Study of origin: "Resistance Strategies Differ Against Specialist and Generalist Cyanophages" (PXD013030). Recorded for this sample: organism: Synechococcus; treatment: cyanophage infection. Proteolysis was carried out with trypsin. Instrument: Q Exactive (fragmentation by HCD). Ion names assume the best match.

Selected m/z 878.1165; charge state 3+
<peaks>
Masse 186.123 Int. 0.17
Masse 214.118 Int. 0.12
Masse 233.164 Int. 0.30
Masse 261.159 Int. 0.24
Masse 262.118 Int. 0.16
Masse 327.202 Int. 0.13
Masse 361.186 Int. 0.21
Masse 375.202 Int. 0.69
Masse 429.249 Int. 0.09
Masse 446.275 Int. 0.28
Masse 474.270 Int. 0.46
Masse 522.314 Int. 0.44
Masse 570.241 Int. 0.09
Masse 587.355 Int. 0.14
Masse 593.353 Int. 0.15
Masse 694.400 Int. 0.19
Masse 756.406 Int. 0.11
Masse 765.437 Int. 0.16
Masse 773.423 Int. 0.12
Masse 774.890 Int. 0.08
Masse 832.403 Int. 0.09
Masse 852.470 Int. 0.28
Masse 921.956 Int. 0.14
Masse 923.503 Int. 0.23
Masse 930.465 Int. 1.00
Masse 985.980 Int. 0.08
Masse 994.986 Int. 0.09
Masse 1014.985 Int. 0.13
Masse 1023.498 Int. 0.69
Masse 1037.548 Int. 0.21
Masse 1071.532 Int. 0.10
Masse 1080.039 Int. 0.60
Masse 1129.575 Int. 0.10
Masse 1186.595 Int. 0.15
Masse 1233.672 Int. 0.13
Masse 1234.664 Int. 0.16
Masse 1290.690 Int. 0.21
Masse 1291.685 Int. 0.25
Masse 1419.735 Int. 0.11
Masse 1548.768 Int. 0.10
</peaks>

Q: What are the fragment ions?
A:
  186.123 int. NV-CO
  214.118 int. NV
  233.164 a2
  261.159 b2
  262.118 int. FN
  327.202 int. NVL
  361.186 int. FNV
  375.202 b3
  446.275 a4
  474.270 b4
  522.314 y4
  570.241 int. PVDEQ[Deamidated]
  587.355 b5
  593.353 y5
  694.400 y6
  765.437 y7
  773.423 b7
  774.890 y15(2+)
  832.403 y16(2+)
  852.470 y8
  921.956 y18-NH3(2+)
  923.503 y9
  930.465 y18(2+)
  985.980 y19-H2O(2+)
  994.986 y19(2+)
  1014.985 y20-NH3(2+)
  1023.498 y20(2+)
  1037.548 y10
  1071.532 y21-NH3(2+)
  1080.039 y21(2+)
  1129.575 y22(2+)
  1186.595 y23(2+)
  1233.672 y12
  1290.690 y13
  1291.685 y13 13C
  1419.735 y14
  1548.768 y15

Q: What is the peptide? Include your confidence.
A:
* IFNVLGEPVDEQ[Deamidated]GPVNASATAPIHR 95%

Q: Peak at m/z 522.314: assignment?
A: The signal at m/z 522.314 corresponds to y4, namely the last 4 residues (PIHR), charge 1+.

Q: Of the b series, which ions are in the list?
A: b2, b3, b4, b5 and b7.

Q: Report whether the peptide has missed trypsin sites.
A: Missed sites: 0.

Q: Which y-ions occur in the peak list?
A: y4, y5, y6, y7, y8, y9, y10, y12, y13, y14, y15, y16, y18, y19, y20, y21, y22 and y23.